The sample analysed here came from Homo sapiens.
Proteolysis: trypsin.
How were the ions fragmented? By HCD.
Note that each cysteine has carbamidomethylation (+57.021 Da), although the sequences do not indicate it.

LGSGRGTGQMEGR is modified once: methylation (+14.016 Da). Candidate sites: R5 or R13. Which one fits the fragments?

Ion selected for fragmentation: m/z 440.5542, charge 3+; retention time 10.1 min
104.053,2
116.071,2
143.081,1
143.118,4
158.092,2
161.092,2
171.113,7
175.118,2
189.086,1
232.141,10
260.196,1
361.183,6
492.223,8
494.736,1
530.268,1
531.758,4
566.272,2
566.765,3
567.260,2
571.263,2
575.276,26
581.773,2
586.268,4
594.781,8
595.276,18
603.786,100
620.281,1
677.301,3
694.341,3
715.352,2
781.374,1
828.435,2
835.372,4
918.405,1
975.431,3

The assignment to R5 agrees with y2 at 232.141, y3 at 361.183 and y4 at 492.223, while the assignment to R13 does not. Modified at R5: LGSGR(+14.02)GTGQMEGR.

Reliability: firm
Labelled peaks: 175.118 is y1, 232.141 is y2, 361.183 is y3, 492.223 is y4, 620.281 is y5, 677.301 is y6, 835.372 is y8, 531.758 is y10^2, 575.276 is y11^2, 603.786 is y12^2, 171.113 is b2, 828.435 is b9, 158.092 is y1-NH3, 494.736 is y9-NH3^2, 566.272 is y11-H2O^2, 566.765 is y11-NH3^2, 594.781 is y12-H2O^2, 595.276 is y12-NH3^2, 143.118 is a2, 104.053 is immonium M